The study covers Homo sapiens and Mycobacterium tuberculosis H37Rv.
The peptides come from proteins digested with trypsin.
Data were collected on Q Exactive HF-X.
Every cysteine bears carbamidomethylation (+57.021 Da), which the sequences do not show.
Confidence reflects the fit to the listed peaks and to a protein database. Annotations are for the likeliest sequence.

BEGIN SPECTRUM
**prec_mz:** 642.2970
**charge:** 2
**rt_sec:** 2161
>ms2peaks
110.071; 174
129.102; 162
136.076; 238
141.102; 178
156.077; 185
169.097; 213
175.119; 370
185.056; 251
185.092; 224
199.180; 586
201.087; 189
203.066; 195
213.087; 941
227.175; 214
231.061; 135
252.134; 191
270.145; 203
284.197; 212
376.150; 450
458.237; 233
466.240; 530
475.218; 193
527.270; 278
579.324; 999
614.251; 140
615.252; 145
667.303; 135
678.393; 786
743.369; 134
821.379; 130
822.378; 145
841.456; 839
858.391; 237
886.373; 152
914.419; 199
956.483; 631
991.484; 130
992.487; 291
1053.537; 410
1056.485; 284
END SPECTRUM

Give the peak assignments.
579.324 y(4)
213.087 int. DP
841.456 y(6)
678.393 y(5)
956.483 y(7)
466.240 y(3)
376.150 int. PDY
1053.537 y(8)
175.119 y(1)
527.270 y(8) 2+
136.076 imm(Y)
185.092 int. DP-CO
203.066 a(2)
475.218 int. PDYV
231.061 b(2)

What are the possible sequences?
1. DDPDYVIYQR: 0.99

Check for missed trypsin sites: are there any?
No missed cleavages.

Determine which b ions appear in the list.
b2.